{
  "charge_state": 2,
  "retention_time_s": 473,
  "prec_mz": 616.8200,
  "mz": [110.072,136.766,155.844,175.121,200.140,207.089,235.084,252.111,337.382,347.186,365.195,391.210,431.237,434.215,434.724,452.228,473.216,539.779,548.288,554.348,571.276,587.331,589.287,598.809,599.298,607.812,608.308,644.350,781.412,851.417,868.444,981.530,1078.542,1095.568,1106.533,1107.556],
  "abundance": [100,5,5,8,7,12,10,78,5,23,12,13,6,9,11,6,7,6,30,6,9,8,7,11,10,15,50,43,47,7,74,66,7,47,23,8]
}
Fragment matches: y1 175.12; y5 587.33; y6 644.35; y7 781.41; y7^2 391.21; y8 868.44; y8^2 434.72; y9 981.53; y10 1095.57; y10^2 548.29; b2 252.11; b3 365.20; b4 452.23; b5 589.29; b9^2 473.22; y8-17 851.42; y10-17 1078.54; y10-17^2 539.78; b2-17 235.08; b3-18 347.19; b4-18 434.22; b5-18 571.28; parent-18^2 607.81; parent-17^2 608.31; Imm-H 110.07
Likeliest peptide: HNLSHGNANLR - 0.99
PTMs: none
Error: +6.8 ppm
Matched intensity: 88%
Bonds covered: 8 of 10
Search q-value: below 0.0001
From protein: Phenylalanine--tRNA ligase beta subunit (pheT, A0A4V0YR52)
Neutral mass: 1231.625 Da

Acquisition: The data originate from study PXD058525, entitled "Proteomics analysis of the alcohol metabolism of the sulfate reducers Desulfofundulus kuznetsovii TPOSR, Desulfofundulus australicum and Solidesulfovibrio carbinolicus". The sample: material: cells; genotype: wild type; treatment: electron donor: methanol; dose: 20 mM; medium: sulfate basal medium with cobalt and vitamin B12; time: mid-exponential phase. Digest: trypsin. Fragmentation by HCD; spectra measured on Orbitrap Exploris 480.